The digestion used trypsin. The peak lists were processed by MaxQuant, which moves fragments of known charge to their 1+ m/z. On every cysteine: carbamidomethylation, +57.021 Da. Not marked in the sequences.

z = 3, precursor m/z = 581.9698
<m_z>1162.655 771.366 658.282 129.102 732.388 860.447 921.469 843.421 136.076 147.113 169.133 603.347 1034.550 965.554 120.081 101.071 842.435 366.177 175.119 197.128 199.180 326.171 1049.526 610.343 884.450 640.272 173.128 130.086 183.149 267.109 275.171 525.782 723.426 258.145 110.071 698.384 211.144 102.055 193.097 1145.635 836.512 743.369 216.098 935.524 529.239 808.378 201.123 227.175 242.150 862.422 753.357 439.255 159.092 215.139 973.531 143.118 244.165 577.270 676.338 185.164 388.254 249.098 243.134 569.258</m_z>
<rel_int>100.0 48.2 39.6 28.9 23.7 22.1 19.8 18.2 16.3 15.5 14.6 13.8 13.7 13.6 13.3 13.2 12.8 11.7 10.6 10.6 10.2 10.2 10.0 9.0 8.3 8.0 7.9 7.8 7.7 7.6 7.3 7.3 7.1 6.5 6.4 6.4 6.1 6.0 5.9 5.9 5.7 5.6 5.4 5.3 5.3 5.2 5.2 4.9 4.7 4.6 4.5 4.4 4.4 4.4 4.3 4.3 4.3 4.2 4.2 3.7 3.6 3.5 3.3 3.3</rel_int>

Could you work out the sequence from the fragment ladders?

Converting the precursor at m/z 581.9698 (3+) to neutral mass gives 1742.888 Da.

The y ladder begins at 19.018 (water plus a proton) and is read from the C-terminus:
y1 147.113: +128.095 = K
y2 275.171: +128.058 = Q
y3 388.254: +113.083 = L/I
y5 603.347: +215.093 = possibly N + T, or Q + S (order not shown)
y6 732.388: +129.041 = E
y7 860.447: +128.059 = Q
y8 973.531: +113.084 = L/I
Delta (MH+ - last y): 770.36 = an unresolved gap

The b series is read from the N-terminus and starts from a proton (1.007):
b2 267.109: +266.102 = possibly E + H (order not shown)
b3 366.177: +99.068 = V
b4 529.239: +163.062 = Y
b5 658.282: +129.043 = E
b6 771.366: +113.084 = L/I
b7 884.450: +113.084 = L/I

Partial sequence: <gap 266.102>VYELLQE<gap 215.093>LQK. Leu and Ile weigh the same, so both are written L.

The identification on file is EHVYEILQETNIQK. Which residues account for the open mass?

EH weighs 266.102, for the gap of 266.102.
TN weighs 215.091, for the gap of 215.093.
The peptide's calculated mass is 1742.884 Da.

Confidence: 99%
Annotated peaks: y1 +K (147.113); y2 +Q (275.171); y3 +I (388.254); y5 +TN (603.347); y6 +E (732.388); y7 +Q (860.447); y8 +L (973.531); b2 +EH (267.109); b3 +V (366.177); b4 +Y (529.239); b5 +E (658.282); b6 +I (771.366); b7 +L (884.450); y1-H2O (129.102); y1-NH3 (130.086); y2-NH3 (258.145); y7-H2O (842.435); y7-NH3 (843.421); b2-H2O (249.098); b5-H2O (640.272); b6-H2O (753.357); a1 (102.055); a6 (743.369); internal-IL-CO (199.180); internal-EI-CO (215.139); internal-TN (216.098); internal-IL (227.175); internal-LQ (242.150); internal-EI (243.134); Imm-Q (101.071); Imm-H (110.071); Imm-Y (136.076)